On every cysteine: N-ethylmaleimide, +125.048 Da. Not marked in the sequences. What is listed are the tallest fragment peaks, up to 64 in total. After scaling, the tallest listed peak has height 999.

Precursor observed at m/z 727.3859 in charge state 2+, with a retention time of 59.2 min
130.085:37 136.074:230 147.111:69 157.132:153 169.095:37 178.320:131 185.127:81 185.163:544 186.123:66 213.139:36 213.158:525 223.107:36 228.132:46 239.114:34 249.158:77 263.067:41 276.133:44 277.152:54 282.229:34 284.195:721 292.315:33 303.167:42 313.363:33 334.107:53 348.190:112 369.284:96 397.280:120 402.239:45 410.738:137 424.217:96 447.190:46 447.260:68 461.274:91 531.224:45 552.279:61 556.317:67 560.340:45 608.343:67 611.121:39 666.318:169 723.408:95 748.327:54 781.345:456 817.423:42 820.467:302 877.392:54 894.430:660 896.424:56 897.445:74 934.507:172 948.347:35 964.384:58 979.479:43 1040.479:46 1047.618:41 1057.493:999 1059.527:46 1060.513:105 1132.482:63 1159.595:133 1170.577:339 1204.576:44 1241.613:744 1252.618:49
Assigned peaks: 130.085 [y1-NH3+], 136.074 [imm. Y], 147.111 [y1+], 185.163 [a2+], 213.158 [b2+], 249.158 [int. LY-CO], 277.152 [int. LY], 284.195 [b3+], 348.190 [int. ALY], 369.284 [a4+], 397.280 [b4+], 424.217 [y3+], 447.260 [int. VALY], 461.274 [int. ALYI], 552.279 [y4+], 560.340 [b5+], 666.318 [y5+], 781.345 [y6+], 894.430 [y7+], 1057.493 [y8+], 1170.577 [y9+], 1241.613 [y10+]
What it could be:
#1 LVALYIDNQNYK [near certain]
Modified residues: none
Formula: C67H104N16O20
Bonds covered: 9 of 11
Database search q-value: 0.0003
Observed mass: 1452.757 Da
Probable second peptide in the scan: LAM[Oxidation]DVTSDDPALNPPHTLGAK (3+), giving 185.127 [b2+], 447.190 [b4+], 723.408 [y7+], 820.467 [y8+], 934.507 [y9+], 964.384 [b9+], 1132.482 [b11+]

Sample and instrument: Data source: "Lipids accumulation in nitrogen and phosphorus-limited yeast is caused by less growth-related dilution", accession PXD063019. Organisms in this study: Yarrowia lipolytica and Rhodotorula toruloides. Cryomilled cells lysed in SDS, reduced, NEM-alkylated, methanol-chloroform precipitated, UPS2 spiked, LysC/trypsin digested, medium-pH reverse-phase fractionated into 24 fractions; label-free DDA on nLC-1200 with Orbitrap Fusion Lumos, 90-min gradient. Conditions of this sample: strain: IFO0880; material: cells; method: label-free data-dependent acquisition, Orbitrap Fusion Lumos. Peptides were produced with trypsin as the protease. Frag. method: HCD.